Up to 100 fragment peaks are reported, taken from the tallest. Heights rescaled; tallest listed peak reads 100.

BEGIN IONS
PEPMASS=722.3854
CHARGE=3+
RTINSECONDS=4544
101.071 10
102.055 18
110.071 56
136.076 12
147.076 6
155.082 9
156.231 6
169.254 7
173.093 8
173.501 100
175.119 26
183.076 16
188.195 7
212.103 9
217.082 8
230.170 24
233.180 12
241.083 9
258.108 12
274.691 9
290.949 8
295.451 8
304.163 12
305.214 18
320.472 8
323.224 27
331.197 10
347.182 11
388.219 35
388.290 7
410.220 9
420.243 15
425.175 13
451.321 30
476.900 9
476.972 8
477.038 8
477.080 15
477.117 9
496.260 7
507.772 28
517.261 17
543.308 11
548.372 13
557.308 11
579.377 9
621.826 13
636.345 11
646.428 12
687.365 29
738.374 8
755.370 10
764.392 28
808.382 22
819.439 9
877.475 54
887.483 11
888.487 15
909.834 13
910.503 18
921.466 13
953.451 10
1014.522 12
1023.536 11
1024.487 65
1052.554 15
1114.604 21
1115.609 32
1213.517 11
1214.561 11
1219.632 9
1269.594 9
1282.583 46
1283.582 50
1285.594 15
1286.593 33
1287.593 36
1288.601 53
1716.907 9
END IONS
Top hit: [+304.2071]-MQEALHVESEQQK[+304.2071] - very high
Modifications: a TMTpro tag on the N-terminus and a TMTpro tag on K13
Elemental formula: C80[13C]14H155N21[15N]4O30S
Precursor mass error: -4.6 ppm
Matched intensity: 20%
Cleavages seen: 7 of 12
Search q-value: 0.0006
Source protein: Centromere-associated protein E (Cenpe, Q6RT24)
Protein positions: 1499-1511
Protein's organism: Mus musculus
Order not fixed by the main ion series: M1-A4, S9-Q11
Fragment ions: 101.07 = imm. Q, 102.06 = imm. E, 110.07 = imm. H, 305.21 = cleaved tag, 451.32 = y(1), 507.77 = b(6)^2, 557.31 = b(7)^2, 579.38 = y(2), 621.83 = b(8)^2, 764.39 = b(4), 877.48 = b(5), 1052.55 = y(6)

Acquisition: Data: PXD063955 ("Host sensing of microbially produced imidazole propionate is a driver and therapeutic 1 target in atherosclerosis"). Sample organism: Mus musculus. The proteins had been digested by trypsin. Recorded with HCD fragmentation (instrument: Orbitrap Fusion).